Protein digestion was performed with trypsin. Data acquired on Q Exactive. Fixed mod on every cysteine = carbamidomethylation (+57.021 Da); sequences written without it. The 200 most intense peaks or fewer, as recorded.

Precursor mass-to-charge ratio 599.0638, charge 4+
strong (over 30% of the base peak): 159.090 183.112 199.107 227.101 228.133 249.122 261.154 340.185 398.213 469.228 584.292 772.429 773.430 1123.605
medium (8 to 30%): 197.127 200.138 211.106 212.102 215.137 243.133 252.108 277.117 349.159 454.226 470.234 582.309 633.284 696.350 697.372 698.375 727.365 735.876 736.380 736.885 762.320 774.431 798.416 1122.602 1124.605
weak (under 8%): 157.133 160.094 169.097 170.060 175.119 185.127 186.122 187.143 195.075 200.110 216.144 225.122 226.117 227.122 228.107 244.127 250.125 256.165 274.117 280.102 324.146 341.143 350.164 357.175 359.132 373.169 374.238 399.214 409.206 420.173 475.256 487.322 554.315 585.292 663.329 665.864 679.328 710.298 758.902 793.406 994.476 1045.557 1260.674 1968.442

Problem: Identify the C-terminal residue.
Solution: The residue is lysine (K).

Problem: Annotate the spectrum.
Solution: 261.154 (y2+ +NK), 398.213 (y3+ +H), 584.292 (y4+ +W), 697.372 (y5+ +I), 798.416 (y6+ +T), 1122.602 (y9+ +PNL), 735.876 (y12++ +PNH), 228.133 (b2+ +IN), 454.226 (b4+ +PE), 696.350 (b6+ +IE), 244.127 (y2-NH3+), 727.365 (y12-NH3++), 211.106 (b2-NH3+), 679.328 (b6-NH3+), 200.138 (a2+), 340.185 (int PEI), 341.143 (int NPE), 349.159 (int PNH), 357.175 (int EIN), 469.228 (int PEIE), 582.309 (int PEIEI), 159.090 (immonium W), 160.094 (immonium W 13C), 350.164 (int PNH 13C), 399.214 (y3+ 13C), 470.234 (int PEIE 13C), 585.292 (y4+ 13C), 698.375 (y5+ 13C), 736.380 (y12++ 13C), 736.885 (y12++ 13C2), 1123.605 (y9+ 13C), 1124.605 (y9+ 13C2)

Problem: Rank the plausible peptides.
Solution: INPEIEINPNHPNLTIWHNK (confident, 99%)

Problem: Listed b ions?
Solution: b2, b4 and b6.